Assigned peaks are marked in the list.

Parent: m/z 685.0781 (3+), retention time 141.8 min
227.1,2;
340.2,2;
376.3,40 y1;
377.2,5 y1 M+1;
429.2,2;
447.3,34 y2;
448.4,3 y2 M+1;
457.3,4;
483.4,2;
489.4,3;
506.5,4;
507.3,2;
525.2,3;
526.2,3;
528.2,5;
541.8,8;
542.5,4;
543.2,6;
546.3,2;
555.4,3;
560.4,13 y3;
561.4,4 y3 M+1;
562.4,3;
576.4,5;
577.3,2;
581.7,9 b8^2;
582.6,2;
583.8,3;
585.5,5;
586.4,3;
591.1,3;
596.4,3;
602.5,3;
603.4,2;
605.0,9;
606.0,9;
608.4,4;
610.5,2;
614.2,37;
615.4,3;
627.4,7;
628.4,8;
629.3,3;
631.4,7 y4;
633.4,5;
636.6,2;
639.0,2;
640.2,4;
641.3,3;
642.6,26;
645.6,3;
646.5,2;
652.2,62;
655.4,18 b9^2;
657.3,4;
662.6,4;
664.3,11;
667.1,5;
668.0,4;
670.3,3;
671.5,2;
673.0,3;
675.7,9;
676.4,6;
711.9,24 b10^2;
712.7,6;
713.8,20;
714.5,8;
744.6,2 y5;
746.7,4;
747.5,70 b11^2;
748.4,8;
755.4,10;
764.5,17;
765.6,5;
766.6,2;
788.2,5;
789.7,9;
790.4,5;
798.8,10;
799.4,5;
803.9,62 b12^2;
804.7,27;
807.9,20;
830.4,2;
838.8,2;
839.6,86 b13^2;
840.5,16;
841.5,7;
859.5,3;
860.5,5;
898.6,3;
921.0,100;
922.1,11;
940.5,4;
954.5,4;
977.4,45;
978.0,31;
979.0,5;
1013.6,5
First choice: (+229.16)-LSYNDVQLFLAIAK(+229.16)
Estimated probability: 90%
Could also be: -
Modified residues: a TMT 6/10/11-plex tag on the N-terminus and a TMT 6/10/11-plex tag on K14 | Formula: C91[13C]8H159N19[15N]2O25 | Intensity explained: 34% | Bonds covered: 6 of 13 | Protein match: Vacuolar protein sorting 13D (Vps13d, B1ART2) | Taxon: Mus musculus | Residues the ladder does not order: L1-L8

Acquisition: The sample was sourced from Mus musculus. The digest was prepared with trypsin. Spectra from LTQ Orbitrap Velos, fragmentation method CID. Fragment m/z values are accurate only to about 0.5.